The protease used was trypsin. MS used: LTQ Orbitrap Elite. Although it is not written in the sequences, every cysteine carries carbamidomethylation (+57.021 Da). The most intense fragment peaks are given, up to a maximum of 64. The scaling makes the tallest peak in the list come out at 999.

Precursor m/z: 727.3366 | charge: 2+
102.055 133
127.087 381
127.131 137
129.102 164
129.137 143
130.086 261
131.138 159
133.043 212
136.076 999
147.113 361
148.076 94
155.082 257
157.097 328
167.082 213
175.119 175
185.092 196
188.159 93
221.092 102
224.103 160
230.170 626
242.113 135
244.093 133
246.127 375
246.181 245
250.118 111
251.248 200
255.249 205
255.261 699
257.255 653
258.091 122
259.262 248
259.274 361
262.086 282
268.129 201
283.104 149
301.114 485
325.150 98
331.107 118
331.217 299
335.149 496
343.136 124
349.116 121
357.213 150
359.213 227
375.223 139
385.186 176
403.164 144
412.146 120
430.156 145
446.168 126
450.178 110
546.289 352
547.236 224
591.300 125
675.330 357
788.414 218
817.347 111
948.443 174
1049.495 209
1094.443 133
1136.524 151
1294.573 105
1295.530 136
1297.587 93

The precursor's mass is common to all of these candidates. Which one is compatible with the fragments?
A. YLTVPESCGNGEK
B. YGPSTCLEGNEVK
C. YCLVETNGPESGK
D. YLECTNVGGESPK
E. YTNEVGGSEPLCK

B fits best. The number of matched b and y ions is 1 for A, 10 for B, 1 for C, 1 for D and 1 for E.

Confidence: 99%
Annotated peaks: imm(E) (102.055), y1-H2O (129.102), y1-NH3 (130.086), imm(C(cam)) (133.043), imm(Y) (136.076), y1 (147.113), b2 (221.092), int(GPS-H2O) (224.103), int(GPS) (242.113), y2 (246.181), int(EGN-H2O) (283.104), int(EGN) (301.114), int(STC-H2O) (331.107), int(STC) (349.116), y3-H2O (357.213), y3 (375.223), int(CLE) (403.164), int(EGNE) (430.156), int(PSTC) (446.168), y5 (546.289), y6 (675.330), y7 (788.414), y8 (948.443), y9 (1049.495), y10 (1136.524)